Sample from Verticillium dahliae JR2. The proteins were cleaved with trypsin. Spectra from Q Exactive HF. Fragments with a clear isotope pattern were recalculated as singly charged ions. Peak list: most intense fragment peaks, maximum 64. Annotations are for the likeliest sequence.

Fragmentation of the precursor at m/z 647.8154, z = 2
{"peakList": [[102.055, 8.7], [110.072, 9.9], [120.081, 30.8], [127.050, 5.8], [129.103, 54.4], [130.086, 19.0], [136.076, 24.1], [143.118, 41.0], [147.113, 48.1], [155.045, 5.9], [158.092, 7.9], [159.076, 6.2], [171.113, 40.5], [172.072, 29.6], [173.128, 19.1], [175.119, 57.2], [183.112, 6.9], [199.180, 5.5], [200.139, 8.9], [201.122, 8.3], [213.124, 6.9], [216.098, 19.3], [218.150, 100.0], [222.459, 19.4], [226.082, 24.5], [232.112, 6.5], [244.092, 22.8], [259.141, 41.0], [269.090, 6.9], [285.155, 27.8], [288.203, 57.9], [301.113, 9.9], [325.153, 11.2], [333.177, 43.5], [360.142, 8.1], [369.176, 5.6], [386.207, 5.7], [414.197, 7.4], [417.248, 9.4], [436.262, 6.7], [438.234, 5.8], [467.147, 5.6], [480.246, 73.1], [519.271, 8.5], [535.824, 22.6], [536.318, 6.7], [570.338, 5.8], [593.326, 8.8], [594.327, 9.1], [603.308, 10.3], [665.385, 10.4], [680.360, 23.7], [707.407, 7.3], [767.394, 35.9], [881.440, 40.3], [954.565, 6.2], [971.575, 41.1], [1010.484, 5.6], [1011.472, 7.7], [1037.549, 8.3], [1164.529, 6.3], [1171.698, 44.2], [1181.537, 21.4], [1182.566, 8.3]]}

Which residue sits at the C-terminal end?
Lysine [K].

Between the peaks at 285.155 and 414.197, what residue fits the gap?
The observed gap, 129.042, agrees with the residue mass of glutamate (E), 129.043.

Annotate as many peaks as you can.
218.150 = y2; 480.246 = y4; 129.103 = y1-H2O; 147.113 = y1; 333.177 = y3; 143.118 = a2; 171.113 = b2; 881.440 = y8; 767.394 = y7; 120.081 = Imm-F; 172.072 = int(GN); 285.155 = b3; 226.082 = int(NE-H2O); 680.360 = y6; 244.092 = int(NE); 1181.537 = y11; 216.098 = int(NE-CO); 130.086 = y1-NH3; 301.113 = int(GNE); 200.139 = y2-H2O; 593.326 = y5; 102.055 = Imm-E; 201.122 = y2-NH3; 414.197 = b4; 1164.529 = y11-NH3; 1010.484 = y9

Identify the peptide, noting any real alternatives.
IGNENSSIFDAK - 99%

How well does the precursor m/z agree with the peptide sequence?
Against the calculated m/z of 647.8173, the error is -3.0 ppm.

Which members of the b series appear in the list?
b2, b3 and b4.

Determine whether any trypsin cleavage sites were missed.
Zero.